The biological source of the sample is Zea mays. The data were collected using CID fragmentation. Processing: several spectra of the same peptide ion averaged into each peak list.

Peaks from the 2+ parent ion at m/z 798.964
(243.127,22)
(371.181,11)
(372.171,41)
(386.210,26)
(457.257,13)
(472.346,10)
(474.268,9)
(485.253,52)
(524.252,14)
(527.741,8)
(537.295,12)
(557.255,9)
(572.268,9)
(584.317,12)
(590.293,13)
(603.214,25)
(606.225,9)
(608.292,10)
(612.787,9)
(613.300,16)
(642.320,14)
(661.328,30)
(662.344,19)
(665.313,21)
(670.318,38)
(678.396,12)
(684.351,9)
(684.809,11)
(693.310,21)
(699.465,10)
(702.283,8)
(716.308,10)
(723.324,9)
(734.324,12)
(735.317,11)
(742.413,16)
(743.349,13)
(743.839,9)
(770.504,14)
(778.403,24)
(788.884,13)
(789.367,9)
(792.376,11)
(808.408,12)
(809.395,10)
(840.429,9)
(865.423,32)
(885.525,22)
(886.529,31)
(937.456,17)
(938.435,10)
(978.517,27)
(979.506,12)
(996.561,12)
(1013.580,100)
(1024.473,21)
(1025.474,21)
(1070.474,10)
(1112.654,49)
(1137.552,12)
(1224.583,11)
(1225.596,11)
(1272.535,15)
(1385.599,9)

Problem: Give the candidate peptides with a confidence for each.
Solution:
- IEELVQDANIVLLK (0.99)

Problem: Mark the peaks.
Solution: 472.346 [y4], 699.465 [y6 +NI], 770.504 [y7 +A], 885.525 [y8 +D], 1013.580 [y9 +Q], 1112.654 [y10 +V], 742.413 [y13^2 +EEL], 243.127 [b2 +IE], 372.171 [b3 +E], 485.253 [b4 +L], 584.317 [b5 +V], 996.561 [y9-17], 809.395 [b7-18], 457.257 [a4]

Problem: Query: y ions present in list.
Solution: y4, y6, y7, y8, y9, y10 and y13.

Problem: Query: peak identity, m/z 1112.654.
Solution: The ion y10 accounts for m/z 1112.654: the last 10 residues (VQDANIVLLK), charge 1+.